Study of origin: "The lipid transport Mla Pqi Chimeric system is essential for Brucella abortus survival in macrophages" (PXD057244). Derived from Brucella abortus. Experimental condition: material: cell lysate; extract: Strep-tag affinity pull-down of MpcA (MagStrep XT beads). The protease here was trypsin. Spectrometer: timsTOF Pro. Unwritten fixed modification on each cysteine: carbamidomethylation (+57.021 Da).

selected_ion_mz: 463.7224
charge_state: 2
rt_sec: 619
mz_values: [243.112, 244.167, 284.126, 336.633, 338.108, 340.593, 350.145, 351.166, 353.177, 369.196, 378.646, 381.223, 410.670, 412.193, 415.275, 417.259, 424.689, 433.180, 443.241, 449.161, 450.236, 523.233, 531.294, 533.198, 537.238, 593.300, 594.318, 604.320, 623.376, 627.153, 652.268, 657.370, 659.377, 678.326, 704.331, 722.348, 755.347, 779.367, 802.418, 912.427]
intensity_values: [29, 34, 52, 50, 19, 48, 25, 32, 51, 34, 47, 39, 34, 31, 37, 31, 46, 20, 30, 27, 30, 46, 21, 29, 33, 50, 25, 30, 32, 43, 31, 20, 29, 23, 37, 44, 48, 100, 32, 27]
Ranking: {"FGEPDHPK": 0.99}
Theoretical neutral mass: 925.4294 Da | Error: +0.9 ppm | Matched intensity: 26% | Backbone bonds with an ion: 5 of 7 | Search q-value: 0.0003 | Protein: Phosphoribosylformylglycinamidine synthase subunit PurL (purL, Q57DR8) | Position in protein: 135-142 | Organism: Brucella abortus | Order taken from the database: P4-D5, P7-K8
Fragment assignments:
244.17 → y2
284.13 → int GEP
350.15 → int PDH
381.22 → y3
593.30 → y5
704.33 → y6-H2O
722.35 → y6
779.37 → y7